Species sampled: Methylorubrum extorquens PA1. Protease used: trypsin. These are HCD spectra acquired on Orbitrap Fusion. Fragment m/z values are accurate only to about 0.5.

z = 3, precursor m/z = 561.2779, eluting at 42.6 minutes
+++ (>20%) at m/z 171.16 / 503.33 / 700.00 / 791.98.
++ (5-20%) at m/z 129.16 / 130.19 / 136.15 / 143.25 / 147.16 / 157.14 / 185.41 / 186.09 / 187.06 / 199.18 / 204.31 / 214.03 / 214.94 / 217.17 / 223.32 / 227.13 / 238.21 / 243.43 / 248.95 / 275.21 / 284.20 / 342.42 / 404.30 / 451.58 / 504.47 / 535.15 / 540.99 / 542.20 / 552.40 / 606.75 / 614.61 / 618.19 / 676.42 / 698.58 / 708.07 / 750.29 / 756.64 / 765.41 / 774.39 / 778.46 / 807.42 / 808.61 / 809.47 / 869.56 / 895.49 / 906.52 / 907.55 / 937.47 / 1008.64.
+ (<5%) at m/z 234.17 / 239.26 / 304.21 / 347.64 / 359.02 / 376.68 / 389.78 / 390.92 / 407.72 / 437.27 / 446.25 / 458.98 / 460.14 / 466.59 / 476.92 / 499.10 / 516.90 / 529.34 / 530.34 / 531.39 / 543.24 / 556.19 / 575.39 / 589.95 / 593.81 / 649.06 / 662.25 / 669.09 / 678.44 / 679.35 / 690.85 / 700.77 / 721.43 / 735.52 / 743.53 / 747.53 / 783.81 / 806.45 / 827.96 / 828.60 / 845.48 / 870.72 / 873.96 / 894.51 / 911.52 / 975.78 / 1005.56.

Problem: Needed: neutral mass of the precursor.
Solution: In daltons, 1680.812, from (m/z − 1.00728) × 3.

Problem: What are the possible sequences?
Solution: VAIYDDNRPFSEAGK
P(correct): 99%
Alternative assignments: n/a

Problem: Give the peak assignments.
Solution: y1-H2O 129.16 | imm Y 136.15 | a2 143.25 | y1 147.16 | b2 171.16 | y3 275.21 | b3 284.20 | y4 404.30 | y9 2+ 503.33 | y11 2+ 618.19 | y12 2+ 700.00 | y7 735.52 | y13 2+ 756.64 | y14 2+ 791.98 | y9 1005.56

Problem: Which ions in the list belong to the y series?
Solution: y1, y3, y4, y7, y9, y11, y12, y13 and y14.

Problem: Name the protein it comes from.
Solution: Transporter substrate-binding domain-containing protein (KEC54_07700, A0AAX3WLI3), residues 42 to 56; number of other genes with the same peptide: 1.

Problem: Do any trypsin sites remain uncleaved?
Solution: Missed sites: 0.

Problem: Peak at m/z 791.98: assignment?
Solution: What appears at m/z 791.98 is y14 2+, namely the last 14 residues (AIYDDNRPFSEAGK), charge 2+.